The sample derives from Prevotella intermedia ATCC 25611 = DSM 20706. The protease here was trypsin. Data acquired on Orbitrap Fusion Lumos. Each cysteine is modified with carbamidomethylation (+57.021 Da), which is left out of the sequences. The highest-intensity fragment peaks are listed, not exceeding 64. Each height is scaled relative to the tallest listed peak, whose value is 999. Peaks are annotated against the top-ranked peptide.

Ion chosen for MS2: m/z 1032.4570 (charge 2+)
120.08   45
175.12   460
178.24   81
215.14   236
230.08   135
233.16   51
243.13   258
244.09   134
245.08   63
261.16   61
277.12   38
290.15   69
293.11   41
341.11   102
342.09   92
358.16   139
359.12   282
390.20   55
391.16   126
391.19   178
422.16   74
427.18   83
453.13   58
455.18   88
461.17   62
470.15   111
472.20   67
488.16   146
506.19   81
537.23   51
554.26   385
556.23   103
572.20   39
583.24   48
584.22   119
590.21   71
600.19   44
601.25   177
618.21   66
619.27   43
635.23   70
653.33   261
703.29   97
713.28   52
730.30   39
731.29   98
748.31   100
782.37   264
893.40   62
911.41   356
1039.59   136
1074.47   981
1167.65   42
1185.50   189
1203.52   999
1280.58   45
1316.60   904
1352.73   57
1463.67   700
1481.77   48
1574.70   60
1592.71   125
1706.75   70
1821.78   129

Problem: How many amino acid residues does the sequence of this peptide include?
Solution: Number of residues: 16.

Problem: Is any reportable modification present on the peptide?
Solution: Nope.

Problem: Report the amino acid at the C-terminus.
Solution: It is arginine (R).

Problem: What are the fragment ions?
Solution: 175.12 is y1+ +R, 290.15 is y2+ +D, 391.19 is y3+ +T, 554.26 is y4+ +Y, 653.33 is y5+ +V, 782.37 is y6+ +E, 911.41 is y7+ +E, 1074.47 is y8+ +Y, 1203.52 is y9+ +E, 1316.60 is y10+ +L, 1463.67 is y11+ +F, 1592.71 is y12+ +E, 1706.75 is y13+ +N, 1821.78 is y14+ +D, 243.13 is b2+ +IE, 358.16 is b3+ +D, 472.20 is b4+ +N, 601.25 is b5+ +E, 748.31 is b6+ +F, 537.23 is y4-NH3+, 893.40 is y7-H2O+, 1185.50 is y9-H2O+, 1574.70 is y12-H2O+, 455.18 is b4-NH3+, 583.24 is b5-H2O+, 584.22 is b5-NH3+, 730.30 is b6-H2O+, 731.29 is b6-NH3+, 215.14 is a2+, 230.08 is internal DN, 233.16 is internal FL-CO, 244.09 is internal NE, 245.08 is internal ED, 261.16 is internal FL, 277.12 is internal EF, 293.11 is internal EY, 341.11 is internal EDN-H2O, 359.12 is internal EDN, 390.20 is internal EFL, 391.16 is internal NEF, 422.16 is internal EYE, 488.16 is internal EDNE, 506.19 is internal DNEF, 120.08 is immonium F

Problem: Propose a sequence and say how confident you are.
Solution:
- IEDNEFLEYEEVYTDR	99%
Another precursor seems to contribute: IIAATIENAQPILQIDNAR (2+, m/z 1032.57): 1039.59 is y9+, 1167.65 is y10+, 1352.73 is y12+, 1481.77 is y13+